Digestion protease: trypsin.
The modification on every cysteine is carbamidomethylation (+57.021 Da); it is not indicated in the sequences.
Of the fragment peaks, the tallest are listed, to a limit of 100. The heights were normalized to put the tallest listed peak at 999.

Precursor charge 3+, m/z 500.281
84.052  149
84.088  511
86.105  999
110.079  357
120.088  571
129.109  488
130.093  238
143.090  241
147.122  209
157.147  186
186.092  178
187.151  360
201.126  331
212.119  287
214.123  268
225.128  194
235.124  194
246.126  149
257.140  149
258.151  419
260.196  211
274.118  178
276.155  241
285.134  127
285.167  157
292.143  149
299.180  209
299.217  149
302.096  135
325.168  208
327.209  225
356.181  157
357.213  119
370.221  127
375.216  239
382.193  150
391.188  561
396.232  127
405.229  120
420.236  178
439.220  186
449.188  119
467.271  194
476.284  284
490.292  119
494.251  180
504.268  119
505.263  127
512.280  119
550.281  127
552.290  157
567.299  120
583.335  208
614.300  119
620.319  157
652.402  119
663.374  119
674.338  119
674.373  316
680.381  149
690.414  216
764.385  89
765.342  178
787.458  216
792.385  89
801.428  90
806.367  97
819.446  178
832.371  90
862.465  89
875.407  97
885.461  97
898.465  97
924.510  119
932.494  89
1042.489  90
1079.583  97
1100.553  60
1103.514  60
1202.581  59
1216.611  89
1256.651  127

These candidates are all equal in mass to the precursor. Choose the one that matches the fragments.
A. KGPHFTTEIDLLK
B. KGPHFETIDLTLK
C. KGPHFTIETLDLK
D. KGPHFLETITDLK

Chosen: D (KGPHFLETITDLK).

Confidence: very high
Peak identities: 260.20 y2, 375.22 y3, 476.28 y4, 690.41 y6, 819.45 y7, 932.49 y8, 1079.58 y9, 1216.61 y10, 420.24 b4, 567.30 b5, 680.38 b6, 405.23 b7^2, 512.28 b9^2, 620.32 b11^2, 357.21 y3-18, 801.43 y7-18, 550.28 b5-17, 663.37 b6-17, 792.39 b7-17